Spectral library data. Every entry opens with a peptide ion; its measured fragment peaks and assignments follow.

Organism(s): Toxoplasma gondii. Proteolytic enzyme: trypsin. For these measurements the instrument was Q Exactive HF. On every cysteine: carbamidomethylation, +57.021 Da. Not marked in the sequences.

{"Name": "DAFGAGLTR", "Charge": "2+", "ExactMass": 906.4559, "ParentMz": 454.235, "mzs": [63.813,63.946,70.065,72.081,73.155,84.081,86.097,88.040,91.744,110.072,120.081,120.091,129.102,136.075,137.704,141.066,153.809,155.118,157.133,159.076,166.086,174.055,175.118,177.101,183.113,185.129,187.071,191.118,199.312,201.123,205.096,207.105,210.329,210.355,213.032,215.030,233.164,247.111,256.165,258.154,259.139,276.134,276.166,288.135,289.119,290.665,304.039,304.126,322.150,334.138,341.202,361.204,391.160,411.153,432.253,446.272,517.308,532.318,574.330,580.327,648.353,651.367,721.398], "intensities": [3,2,9,6,2,2,31,6,2,4,100,4,4,4,2,5,2,2,7,35,3,2,13,2,3,7,16,4,2,3,13,2,9,9,49,3,4,3,2,2,3,3,4,3,2,2,5,2,2,3,2,5,2,2,2,25,24,5,80,5,2,2,16], "ann": ["","","","","","","Imm-L/I","a(1)","","","Imm-F","","","","","","","","","a(2)","","","y(1)","int FG-CO","","","b(2)","","","","int FG","","","","","","","","","y(2)-H2O","y(2)-NH3","int AFG","y(2)","","","","","","","b(3)","","y(7) 2+","b(4)","","","y(4)","y(5)","","y(6)","","","","y(7)"]}
P(correct): 99%

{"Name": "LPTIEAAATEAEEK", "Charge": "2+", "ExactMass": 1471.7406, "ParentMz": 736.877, "mzs": [102.055,110.071,120.081,129.066,129.102,130.086,133.043,136.075,147.112,171.113,175.118,181.097,183.149,187.144,190.106,199.106,211.144,215.139,240.097,240.134,243.134,246.127,258.109,258.145,274.122,276.155,294.181,304.063,309.180,312.189,325.186,353.179,387.186,397.278,403.163,405.199,425.269,441.234,476.234,490.268,518.279,583.308,647.317,663.299,680.333,706.331,750.349,777.360,848.394,913.423,919.439,922.441,935.404,1005.487,1007.448,1018.445,1048.479,1134.509,1135.530,1161.559,1188.545,1199.520,1262.614,1263.590], "intensities": [3,5,35,3,6,4,4,4,6,4,3,6,7,5,3,6,7,3,5,4,4,26,7,7,8,8,11,8,100,14,3,6,3,3,5,3,4,7,5,3,3,4,3,3,7,8,3,12,11,4,19,5,5,4,3,3,23,5,4,12,16,4,12,5], "ann": ["Imm-E","","","","y(1)-H2O","y(1)-NH3","","","y(1)","","","","a(2)","","","","b(2)","","","","","","","y(2)-H2O","","y(2)","b(3)-H2O","","","b(3)","","","y(3)-H2O","a(4)","","y(3)","b(4)","int PTIE","y(4)","","","int PTIEAA","","","y(13) 2+","y(6)","","y(7)","y(8)","","y(9)","","","","","","y(10)","","","y(11)","","","y(12)",""]}
P(correct): 99%

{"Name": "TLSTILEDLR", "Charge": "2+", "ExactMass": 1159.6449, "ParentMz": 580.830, "mzs": [84.044,86.097,102.091,108.321,110.182,120.081,150.250,153.035,173.127,187.143,200.165,210.457,210.480,215.139,257.199,267.115,288.203,289.188,302.195,304.028,304.061,412.268,429.270,456.258,459.269,461.263,474.267,645.357,758.432,859.487,910.471,946.513,1083.079], "intensities": [12,53,36,12,13,27,13,11,13,100,25,90,31,42,12,13,57,18,30,19,25,28,27,36,46,20,30,39,23,25,14,65,16], "ann": ["Imm-E-H2O","Imm-L/I","","","","","","","","a(2)","","","","b(2)","","","y(2)","","","","","","","","","","","y(5)","b(7)","y(7)","","y(8)",""]}
P(correct): 99%

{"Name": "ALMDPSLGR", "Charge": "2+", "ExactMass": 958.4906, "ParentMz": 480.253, "mzs": [70.066,72.081,86.097,101.071,104.053,110.071,120.081,129.102,136.075,148.781,157.133,175.118,185.129,210.437,210.480,210.503,215.139,219.078,300.105,304.047,467.394,529.308,644.335,653.577,775.376,835.458], "intensities": [28,21,77,12,11,11,13,9,22,7,48,14,24,7,54,14,7,8,7,17,7,100,18,8,12,8], "ann": ["Imm-P","","Imm-L/I","","Imm-M","","","","","","a(2)","y(1)","b(2)","","","","","","","","","y(5)","y(6)","","y(7)",""]}
P(correct): 99%